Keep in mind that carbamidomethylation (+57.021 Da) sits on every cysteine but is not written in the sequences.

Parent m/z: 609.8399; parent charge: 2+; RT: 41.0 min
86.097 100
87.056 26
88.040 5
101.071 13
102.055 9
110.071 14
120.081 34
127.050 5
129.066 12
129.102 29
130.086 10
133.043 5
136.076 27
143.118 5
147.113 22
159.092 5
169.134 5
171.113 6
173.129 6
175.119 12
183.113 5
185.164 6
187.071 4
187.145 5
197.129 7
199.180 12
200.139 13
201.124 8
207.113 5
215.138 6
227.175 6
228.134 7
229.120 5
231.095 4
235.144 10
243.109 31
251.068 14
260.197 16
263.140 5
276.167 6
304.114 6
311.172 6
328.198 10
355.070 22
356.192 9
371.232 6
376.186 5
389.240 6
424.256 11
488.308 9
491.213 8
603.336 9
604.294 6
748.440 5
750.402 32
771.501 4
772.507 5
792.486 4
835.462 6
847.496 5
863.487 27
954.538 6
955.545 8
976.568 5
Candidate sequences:
1) GANLLFDVELK: firm, 99%
Modified residues: none; Formula: C56H91N13O17; Theoretical neutral mass: 1217.6656 Da; Error: -0.3 ppm; Share of listed intensity explained: 65%; Bonds covered: 9 of 10; Precursor neutral mass: 1217.665 Da; Cleavage: one end was not made by the enzyme; Order not shown by the fragments: G1-A2
Peak assignments: 86.10: immonium L/I, 87.06: immonium N, 88.04: immonium D, 101.07: a2, 102.06: immonium E, 120.08: immonium F, 129.07: b2, 129.10: y1-18, 130.09: y1-17, 147.11: y1, 199.18: int. LL-28, 200.14: int. NL-28, 201.12: int. VE-28, 227.18: int. LL, 228.13: int. NL, 229.12: int. VE, 243.11: b3, 260.20: y2, 328.20: a4, 356.19: b4, 371.23: y3-18, 376.19: int. LFD, 389.24: y3, 488.31: y4, 491.21: int. FDVE, 603.34: y5, 750.40: y6, 863.49: y7, 976.57: y8

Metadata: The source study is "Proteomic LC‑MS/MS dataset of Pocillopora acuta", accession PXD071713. Sample from Pocillopora acuta. Experimental condition: material: whole larvae (pool of 10); time: stage 4 settler. The peptides come from proteins digested with trypsin. Mass spectrometer Q Exactive HF, fragmentation HCD.